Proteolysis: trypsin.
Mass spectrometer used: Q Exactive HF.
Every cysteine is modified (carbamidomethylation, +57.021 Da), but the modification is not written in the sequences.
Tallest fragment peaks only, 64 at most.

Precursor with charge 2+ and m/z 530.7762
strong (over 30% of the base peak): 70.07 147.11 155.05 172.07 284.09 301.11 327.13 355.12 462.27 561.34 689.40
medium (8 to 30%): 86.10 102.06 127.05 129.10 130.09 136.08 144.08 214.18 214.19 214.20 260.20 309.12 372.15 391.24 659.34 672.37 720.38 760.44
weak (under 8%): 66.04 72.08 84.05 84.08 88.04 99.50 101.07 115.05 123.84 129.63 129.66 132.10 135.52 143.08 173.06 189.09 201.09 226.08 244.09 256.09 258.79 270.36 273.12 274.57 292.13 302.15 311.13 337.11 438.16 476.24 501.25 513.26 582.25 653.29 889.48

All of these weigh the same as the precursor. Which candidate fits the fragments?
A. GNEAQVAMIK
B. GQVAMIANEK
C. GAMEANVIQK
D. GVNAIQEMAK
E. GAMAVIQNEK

A, which is GNEAQVAMIK. The b and y ion matches total 11 for A, 1 for B, 1 for C, 1 for D and 1 for E.

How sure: 0.99
Fragment assignments: 72.08 [imm V]; 84.05 [imm E-H2O]; 84.08 [imm K-NH3]; 86.10 [imm L/I]; 101.07 [imm Q]; 102.06 [imm E]; 129.10 [y1-H2O]; 130.09 [y1-NH3]; 144.08 [a2]; 147.11 [y1]; 155.05 [b2-NH3]; 172.07 [b2]; 201.09 [int(EA)]; 226.08 [int(NE-H2O)]; 244.09 [int(NE)]; 260.20 [y2]; 273.12 [a3]; 284.09 [b3-NH3]; 301.11 [b3]; 302.15 [int(VAM)]; 355.12 [b4-NH3]; 372.15 [b4]; 391.24 [y3]; 462.27 [y4]; 561.34 [y5]; 582.25 [b6-NH3]; 653.29 [b7-NH3]; 672.37 [y6-NH3]; 689.40 [y6]; 760.44 [y7]; 889.48 [y8]